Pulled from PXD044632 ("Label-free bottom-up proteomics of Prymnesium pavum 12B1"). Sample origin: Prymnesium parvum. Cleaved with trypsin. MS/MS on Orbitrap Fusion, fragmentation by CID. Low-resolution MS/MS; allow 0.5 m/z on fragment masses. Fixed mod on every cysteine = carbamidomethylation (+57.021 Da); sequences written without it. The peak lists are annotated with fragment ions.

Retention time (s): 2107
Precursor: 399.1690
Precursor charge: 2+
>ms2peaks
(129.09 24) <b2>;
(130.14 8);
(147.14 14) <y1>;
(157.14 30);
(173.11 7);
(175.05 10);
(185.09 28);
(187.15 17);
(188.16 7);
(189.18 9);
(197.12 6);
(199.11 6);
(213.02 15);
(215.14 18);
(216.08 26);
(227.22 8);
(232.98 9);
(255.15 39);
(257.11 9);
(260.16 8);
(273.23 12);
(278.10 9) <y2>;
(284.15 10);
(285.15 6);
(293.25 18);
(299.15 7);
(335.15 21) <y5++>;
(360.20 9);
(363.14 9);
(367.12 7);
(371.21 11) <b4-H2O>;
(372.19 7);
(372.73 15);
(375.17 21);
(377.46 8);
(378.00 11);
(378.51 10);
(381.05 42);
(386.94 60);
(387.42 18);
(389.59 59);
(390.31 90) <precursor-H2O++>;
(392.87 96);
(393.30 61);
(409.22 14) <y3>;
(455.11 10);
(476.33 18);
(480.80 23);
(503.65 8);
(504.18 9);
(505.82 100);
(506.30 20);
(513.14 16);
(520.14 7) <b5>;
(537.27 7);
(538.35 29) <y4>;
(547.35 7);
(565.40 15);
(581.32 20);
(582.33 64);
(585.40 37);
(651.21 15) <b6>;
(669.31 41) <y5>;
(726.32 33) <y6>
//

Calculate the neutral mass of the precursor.
796.323 Da, obtained as 2 × (m/z − 1.00728).

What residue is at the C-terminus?
Residue: lysine (K).

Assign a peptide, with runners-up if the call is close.
AGMEMMK
Certainty: very high

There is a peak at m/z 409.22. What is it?
m/z 409.22 is assigned as y3, that is, the last 3 residues (MMK), charge 1+.